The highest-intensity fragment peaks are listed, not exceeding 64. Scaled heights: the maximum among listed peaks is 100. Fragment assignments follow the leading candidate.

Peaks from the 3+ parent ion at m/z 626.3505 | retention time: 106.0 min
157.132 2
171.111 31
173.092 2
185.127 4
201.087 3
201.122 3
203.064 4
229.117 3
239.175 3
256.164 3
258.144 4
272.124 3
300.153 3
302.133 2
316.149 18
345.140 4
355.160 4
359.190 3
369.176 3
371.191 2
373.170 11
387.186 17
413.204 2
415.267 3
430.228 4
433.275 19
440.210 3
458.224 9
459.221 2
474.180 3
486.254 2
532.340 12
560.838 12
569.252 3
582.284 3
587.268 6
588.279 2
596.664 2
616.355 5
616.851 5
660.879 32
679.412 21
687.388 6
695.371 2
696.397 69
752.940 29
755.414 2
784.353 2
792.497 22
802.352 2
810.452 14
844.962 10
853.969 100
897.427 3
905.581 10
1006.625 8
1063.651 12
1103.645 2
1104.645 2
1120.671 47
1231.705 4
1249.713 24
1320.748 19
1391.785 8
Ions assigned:
mz,ion
433.275,y4
532.340,y5
679.412,y6
792.497,y7
905.581,y8
1006.625,y9
1063.651,y10
1120.671,y11
560.838,y11++
1249.713,y12
1320.748,y13
660.879,y13++
1391.785,y14
696.397,y14++
752.940,y15++
810.452,y16++
853.969,y17++
171.111,b2
258.144,b3
373.170,b4
486.254,b5
415.267,y4-H2O
1103.645,y11-NH3
1231.705,y12-H2O
616.355,y12-H2O++
616.851,y12-NH3++
687.388,y14-H2O++
844.962,y17-H2O++
355.160,b4-H2O
157.132,IA-CO internal
173.092,AE-CO internal
185.127,IA internal
201.087,AE internal
201.122,DI-CO internal
203.064,SD internal
229.117,DI internal
256.164,IAA internal
272.124,AAE internal
300.153,DIA internal
302.133,VSD internal
316.149,SDI internal
345.140,EGGT internal
371.191,DIAA internal
387.186,SDIA internal
1104.645,y11-NH3 13C
Best hit: AVSDIAAEGGTILFVGTKK, 0.99
Calculated monoisotopic mass: 1876.0306 Da; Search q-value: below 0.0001; Observed mass: 1876.030 Da; Order taken from the database: A1-V2, G16-K19

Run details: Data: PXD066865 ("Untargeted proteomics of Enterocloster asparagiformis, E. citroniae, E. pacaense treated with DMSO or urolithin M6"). Sample conditions: material: cell lysate; treatment: vehicle (DMSO); time: 4 h. The peptides come from proteins digested with trypsin. What were the spectra measured on? Orbitrap Fusion.